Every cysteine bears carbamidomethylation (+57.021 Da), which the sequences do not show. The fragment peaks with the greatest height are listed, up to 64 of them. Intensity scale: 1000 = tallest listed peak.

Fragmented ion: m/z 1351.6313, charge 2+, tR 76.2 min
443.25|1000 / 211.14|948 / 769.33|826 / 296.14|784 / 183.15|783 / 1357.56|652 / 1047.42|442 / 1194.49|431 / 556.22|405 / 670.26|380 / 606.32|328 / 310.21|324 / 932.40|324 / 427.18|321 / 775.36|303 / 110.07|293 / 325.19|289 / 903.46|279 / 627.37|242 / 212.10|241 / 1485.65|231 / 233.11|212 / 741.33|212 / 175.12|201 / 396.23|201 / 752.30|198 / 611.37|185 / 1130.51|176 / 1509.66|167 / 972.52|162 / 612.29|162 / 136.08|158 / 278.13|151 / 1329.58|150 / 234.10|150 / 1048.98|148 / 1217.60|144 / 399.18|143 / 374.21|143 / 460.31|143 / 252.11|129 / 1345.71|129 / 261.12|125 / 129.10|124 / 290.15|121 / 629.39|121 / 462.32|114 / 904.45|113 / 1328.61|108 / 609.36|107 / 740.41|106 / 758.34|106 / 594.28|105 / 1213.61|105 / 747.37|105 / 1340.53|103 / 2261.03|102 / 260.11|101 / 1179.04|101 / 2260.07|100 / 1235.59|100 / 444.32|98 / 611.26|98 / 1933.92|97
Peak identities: y2 = 233.11 | y4 = 443.25 | y5 = 606.32 | y11 = 1217.60 | y12 = 1345.71 | y16 = 1933.92 | b3 = 296.14 | b4 = 427.18 | b5 = 556.22 | b6 = 670.26 | b7 = 769.33 | b8 = 932.40 | b9 = 1047.42 | b10 = 1194.49 | b11 = 1357.56 | b12 = 1485.65 | b18²⁺ = 1048.98 | b19²⁺ = 1130.51 | b20²⁺ = 1179.04 | b21²⁺ = 1235.59 | b3-H2O = 278.13 | b7-NH3 = 752.30 | b11-NH3 = 1340.53 | a4 = 399.18 | a7 = 741.33 | internal PI-CO = 183.15 | internal PI = 211.14 | internal PN = 212.10 | internal YP = 261.12 | internal PIV = 310.21 | internal PNL = 325.19 | internal YPI = 374.21 | internal PNLA = 396.23 | immonium H = 110.07 | immonium Y = 136.08
Candidate: GTHMENVYDFYKPNLASEYPIVD, firm
Mods: none
Elemental formula: C123H176N28O39S
Calculated mass: 2701.2370 Da
Explained intensity: 74%
Bonds covered: 14 of 22
Source protein: Hydroxymethylglutaryl-CoA synthase, mitochondrial (HMGCS2, P54868)
Protein positions: 232-254
Organism: Homo sapiens
Precursor neutral mass: 2701.248 Da
Order taken from the database: G1-H3, P13-E18, V22-D23

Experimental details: Source organism: Homo sapiens. Experimental condition: material: liver tissue; method: LC-MS/MS, Q Exactive HF. Acquired with HCD fragmentation.